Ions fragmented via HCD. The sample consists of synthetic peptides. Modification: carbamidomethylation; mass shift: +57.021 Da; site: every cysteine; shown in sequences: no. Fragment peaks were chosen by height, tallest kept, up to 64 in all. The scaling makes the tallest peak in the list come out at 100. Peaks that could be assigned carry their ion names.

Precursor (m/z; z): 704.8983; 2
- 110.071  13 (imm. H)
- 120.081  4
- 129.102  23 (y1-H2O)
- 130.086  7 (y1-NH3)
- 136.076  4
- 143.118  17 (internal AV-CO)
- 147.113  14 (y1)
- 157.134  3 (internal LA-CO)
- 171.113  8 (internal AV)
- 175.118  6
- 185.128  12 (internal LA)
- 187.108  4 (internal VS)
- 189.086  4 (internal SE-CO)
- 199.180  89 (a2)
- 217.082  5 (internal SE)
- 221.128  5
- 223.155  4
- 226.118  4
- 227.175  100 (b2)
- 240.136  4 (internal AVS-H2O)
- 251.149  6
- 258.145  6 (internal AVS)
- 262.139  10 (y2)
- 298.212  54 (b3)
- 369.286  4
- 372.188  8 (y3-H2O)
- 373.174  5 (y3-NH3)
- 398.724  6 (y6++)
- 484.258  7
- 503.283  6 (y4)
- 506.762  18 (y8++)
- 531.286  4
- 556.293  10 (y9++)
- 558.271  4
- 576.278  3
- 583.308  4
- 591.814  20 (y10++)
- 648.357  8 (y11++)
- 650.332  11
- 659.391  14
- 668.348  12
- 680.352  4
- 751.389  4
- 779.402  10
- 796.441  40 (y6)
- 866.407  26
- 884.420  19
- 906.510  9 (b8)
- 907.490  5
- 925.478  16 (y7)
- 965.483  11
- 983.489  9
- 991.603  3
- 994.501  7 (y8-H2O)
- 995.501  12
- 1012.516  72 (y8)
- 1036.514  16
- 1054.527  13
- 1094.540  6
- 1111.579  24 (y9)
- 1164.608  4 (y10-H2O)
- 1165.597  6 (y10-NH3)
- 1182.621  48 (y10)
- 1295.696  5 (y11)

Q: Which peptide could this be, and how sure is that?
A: LLAVSEHRIQDK
Estimated confidence: confident

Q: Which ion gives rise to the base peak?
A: The ion at m/z 227.175 is b2, corresponding to the first 2 residues (LL), charge 1+.

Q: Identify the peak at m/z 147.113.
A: That peak, m/z 147.113, is y1: the last residue (K), charge 1+.